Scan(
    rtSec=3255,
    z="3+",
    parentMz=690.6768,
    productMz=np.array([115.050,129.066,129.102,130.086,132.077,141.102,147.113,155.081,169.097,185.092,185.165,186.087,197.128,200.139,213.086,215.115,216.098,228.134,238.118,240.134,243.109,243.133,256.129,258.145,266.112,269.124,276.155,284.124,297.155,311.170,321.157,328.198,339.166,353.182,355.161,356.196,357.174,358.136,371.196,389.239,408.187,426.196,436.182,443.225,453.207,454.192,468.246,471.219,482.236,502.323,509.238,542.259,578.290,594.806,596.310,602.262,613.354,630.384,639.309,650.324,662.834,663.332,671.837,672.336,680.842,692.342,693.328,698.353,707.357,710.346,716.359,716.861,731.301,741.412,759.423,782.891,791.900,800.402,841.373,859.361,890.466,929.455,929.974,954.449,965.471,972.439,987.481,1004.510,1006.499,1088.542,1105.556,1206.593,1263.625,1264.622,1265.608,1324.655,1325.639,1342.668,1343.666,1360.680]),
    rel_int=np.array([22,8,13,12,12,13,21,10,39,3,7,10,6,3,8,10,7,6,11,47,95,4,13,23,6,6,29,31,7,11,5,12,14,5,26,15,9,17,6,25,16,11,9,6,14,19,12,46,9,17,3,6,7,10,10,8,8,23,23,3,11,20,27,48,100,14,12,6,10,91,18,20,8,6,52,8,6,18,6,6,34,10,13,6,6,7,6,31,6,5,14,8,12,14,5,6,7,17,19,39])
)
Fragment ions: y1 +K (147.113); y2 +E (276.155); y3 +L (389.239); y4 +L (502.323); y5 +Q (630.384); y6 +E (759.423); y7 +M (890.466); y8 +N (1004.510); y9 +T (1105.556); y10 +T (1206.593); y11 +G (1263.625); y12 +P (1360.680); y12^2 (680.842); y13^2 +A (716.359); y15^2 +PA (800.402); b2 +GG (115.050); b3 +Q (243.109); b4 +L (356.196); b5 +D (471.219); b7 +PA (639.309); b8 +A (710.346); b11 +PGT (965.471); y1-H2O (129.102); y1-NH3 (130.086); y2-H2O (258.145); y5-NH3 (613.354); y6-H2O (741.412); y8-NH3 (987.481); y12-H2O (1342.668); y12-H2O^2 (671.837); y13-H2O^2 (707.357); b4-NH3 (339.166); b5-H2O (453.207); b5-NH3 (454.192); b8-H2O (692.342); a3 (215.115); a4 (328.198); a5 (443.225); internal PA-CO (141.102); internal PG (155.081); internal PA (169.097); internal DP-CO (185.092); internal GQ (186.087); internal DP (213.086); internal TN (216.098); internal PGT-H2O (238.118); internal PAA (240.134); internal LE (243.133); internal PGT (256.129); internal DPA (284.124); internal AAPG (297.155); internal DPAA (355.161); internal QLD (357.174); internal PGTTNM (602.262); y13^2 13C (716.861); y11 13C (1264.622); y12-H2O 13C (1343.666)
Peptide matches:
- GGQLDPAAPGTTNMEQLLEK | 0.99
Formula: C87H144N24O32S; Error: -0.7 ppm; Explained intensity: 76%; Bonds covered: 17 of 19; Protein: Protein AF-17 (MLLT6, P55198); Position in protein: 690-709; Taxon: Homo sapiens

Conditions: Species sampled: Homo sapiens. Dissociation method: HCD.